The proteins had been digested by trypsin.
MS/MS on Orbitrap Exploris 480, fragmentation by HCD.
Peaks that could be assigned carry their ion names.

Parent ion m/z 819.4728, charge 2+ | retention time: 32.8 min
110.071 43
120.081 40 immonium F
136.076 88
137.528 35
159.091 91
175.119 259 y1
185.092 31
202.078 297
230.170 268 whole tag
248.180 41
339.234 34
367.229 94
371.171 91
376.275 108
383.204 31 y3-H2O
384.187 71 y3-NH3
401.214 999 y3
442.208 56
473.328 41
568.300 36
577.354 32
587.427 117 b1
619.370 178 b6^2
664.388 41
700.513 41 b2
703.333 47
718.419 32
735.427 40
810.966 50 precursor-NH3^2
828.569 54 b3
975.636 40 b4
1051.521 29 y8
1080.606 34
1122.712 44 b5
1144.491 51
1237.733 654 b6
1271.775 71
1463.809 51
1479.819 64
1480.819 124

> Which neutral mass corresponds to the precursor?
1636.931 Da; that is (m/z − 1.00728) times 2.

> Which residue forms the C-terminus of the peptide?
R, arginine.

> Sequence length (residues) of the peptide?
A total of 9 residues.

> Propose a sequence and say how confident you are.
(tmt)-K(tmt)LQFFDPER, 99%

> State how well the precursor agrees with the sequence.
Error in ppm: -2.0 (calculated m/z 819.4744).

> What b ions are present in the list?
b1, b2, b3, b4, b5 and b6.

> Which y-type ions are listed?
y1, y3 and y8.

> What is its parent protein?
Glycine--tRNA ligase (glyQS, A0A1Z3W6S5, Chryseobacterium indologenes), residues 354 to 362; number of other genes with the same peptide: 1.